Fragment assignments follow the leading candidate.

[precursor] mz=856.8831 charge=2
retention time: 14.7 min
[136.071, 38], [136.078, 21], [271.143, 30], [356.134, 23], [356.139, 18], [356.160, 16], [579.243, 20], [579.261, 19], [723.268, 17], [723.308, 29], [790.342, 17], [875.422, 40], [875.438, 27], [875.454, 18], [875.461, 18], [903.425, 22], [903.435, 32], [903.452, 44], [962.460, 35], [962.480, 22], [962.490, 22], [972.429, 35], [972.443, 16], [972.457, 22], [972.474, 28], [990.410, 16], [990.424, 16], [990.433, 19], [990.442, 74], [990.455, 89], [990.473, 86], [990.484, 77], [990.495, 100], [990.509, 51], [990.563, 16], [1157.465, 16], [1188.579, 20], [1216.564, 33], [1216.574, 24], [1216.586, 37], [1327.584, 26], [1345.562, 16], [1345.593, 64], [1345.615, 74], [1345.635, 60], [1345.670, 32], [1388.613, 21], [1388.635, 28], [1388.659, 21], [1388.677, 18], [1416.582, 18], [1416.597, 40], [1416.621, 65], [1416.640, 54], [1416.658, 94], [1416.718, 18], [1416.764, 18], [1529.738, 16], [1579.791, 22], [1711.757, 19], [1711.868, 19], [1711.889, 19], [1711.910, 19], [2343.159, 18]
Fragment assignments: 136.078 -> Y immonium | 579.261 -> b5 | 723.268 -> y6 | 790.342 -> b7 | 875.438 -> a8 | 903.435 -> b8 | 962.460 -> a9 | 972.457 -> b9-H2O | 990.455 -> b9 | 1216.564 -> b11 | 1327.584 -> b12-H2O | 1345.593 -> b12 | 1388.635 -> a13 | 1416.640 -> b13
Matches:
* DSGYRPNLSPEEAYD, very high, 99%
Calculated mass: 1711.7326 Da | Precursor error: +11.1 ppm | Protein match: Proteasome subunit beta type-8 (PSMB8, P28062) | Position in protein: 212-226 | Measured neutral mass: 1711.752 Da

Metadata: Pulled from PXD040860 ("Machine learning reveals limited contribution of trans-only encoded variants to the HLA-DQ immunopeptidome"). The sample was sourced from Homo sapiens. Experimental condition: run type: fraction series; strain: IHW09060; material: HLA-homozygous B lymphoblastoid cells; medium: RPMI with 15% fetal bovine serum and sodium pyruvate; extract: HLA-DQ-bound peptides (SPVL3 antibody affinity eluate); fraction: RP-HPLC fraction 19. No protease was used to prepare these peptides. Source instrument: TripleTOF 5600.